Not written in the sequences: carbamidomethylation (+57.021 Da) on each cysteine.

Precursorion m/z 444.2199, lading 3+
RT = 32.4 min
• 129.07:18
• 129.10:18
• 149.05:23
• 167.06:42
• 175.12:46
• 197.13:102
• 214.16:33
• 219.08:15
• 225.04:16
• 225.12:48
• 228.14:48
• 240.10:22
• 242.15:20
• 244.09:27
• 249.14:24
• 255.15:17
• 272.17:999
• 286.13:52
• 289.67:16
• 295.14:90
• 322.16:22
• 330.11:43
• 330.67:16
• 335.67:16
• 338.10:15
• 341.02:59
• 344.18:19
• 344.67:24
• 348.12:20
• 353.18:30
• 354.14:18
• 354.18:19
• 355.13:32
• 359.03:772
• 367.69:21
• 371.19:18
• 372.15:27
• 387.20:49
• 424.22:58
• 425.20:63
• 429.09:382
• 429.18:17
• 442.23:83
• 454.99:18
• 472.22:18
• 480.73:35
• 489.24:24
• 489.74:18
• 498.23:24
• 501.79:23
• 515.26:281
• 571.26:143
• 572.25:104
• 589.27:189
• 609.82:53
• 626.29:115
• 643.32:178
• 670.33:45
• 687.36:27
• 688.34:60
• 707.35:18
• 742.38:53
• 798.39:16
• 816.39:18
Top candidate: QLEAM(ox)VQQDPR [very strong, 99%]
Elemental formula: C54H91N17O20S | Calculated monoisotopic mass: 1329.6347 Da | Order not shown by the fragments: Q1-L2
Assignments: 175.12: y1, 272.17: y2, 387.20: y3, 515.26: y4, 643.32: y5, 322.16: y5++, 742.38: y6, 242.15: b2, 371.19: b3, 442.23: b4, 589.27: b5, 688.34: b6, 255.15: y2-NH3, 498.23: y4-NH3, 626.29: y5-NH3, 472.22: y8-NH3++, 225.12: b2-NH3, 353.18: b3-H2O, 424.22: b4-H2O, 425.20: b4-NH3, 571.26: b5-H2O, 572.25: b5-NH3, 670.33: b6-H2O, 798.39: b7-H2O, 214.16: a2, 219.08: int(AM(ox)), 228.14: int(VQ), 244.09: int(QD), 330.11: int(EAM(ox)-H2O), 348.12: int(EAM(ox)), 372.15: int(QQD)

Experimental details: The sample comes from Homo sapiens. Digestion: trypsin. Fragmentation: HCD.